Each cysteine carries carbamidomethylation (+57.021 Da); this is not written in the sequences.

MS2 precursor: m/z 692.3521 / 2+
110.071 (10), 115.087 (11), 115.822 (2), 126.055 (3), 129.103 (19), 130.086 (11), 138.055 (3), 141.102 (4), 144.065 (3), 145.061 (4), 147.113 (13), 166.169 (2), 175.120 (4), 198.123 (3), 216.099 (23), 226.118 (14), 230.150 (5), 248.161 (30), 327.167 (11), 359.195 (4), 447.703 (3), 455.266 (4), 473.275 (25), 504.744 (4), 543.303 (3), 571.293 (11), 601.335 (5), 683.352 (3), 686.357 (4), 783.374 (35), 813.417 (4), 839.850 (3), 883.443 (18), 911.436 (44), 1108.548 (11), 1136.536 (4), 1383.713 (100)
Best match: SGAAQRPN(deam)GAPQTK [99%]
Calculated monoisotopic mass: 1382.6902 Da
Error: -0.4 ppm
Bonds covered: 8 of 13
Order not fixed by the main ion series: S1-G2, A4-R6, P7-N8, G9-A10
Peak annotations: 129.103 -> y1-H2O, 130.086 -> y1-NH3, 145.061 -> b2, 147.113 -> y1, 198.123 -> int PQ-CO, 216.099 -> b3, 226.118 -> int PQ, 230.150 -> y2-H2O, 248.161 -> y2, 327.167 -> int PQT, 359.195 -> y3-NH3, 447.703 -> b10-NH3++, 455.266 -> y4-H2O, 473.275 -> y4, 504.744 -> b11++, 543.303 -> a6, 571.293 -> b6, 601.335 -> y6, 683.352 -> prec-H2O++, 783.374 -> b8, 813.417 -> y8, 883.443 -> a10, 911.436 -> b10, 1108.548 -> a12, 1136.536 -> b12

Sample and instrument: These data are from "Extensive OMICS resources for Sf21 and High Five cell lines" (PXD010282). Species listed for the study: Spodoptera frugiperda and Trichoplusia ni. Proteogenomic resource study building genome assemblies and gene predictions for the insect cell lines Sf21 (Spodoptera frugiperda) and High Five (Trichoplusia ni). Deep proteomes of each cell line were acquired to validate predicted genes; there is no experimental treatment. Experimental condition: strain: Sf21; material: cells; extract: tryptic peptides, high pH reversed-phase prefractionated; method: MaxQuant Andromeda peak list, HCD FTMS. Digestion protease: trypsin. Peaks come from MaxQuant's processed lists, in which most multiply charged fragments are given as 1+.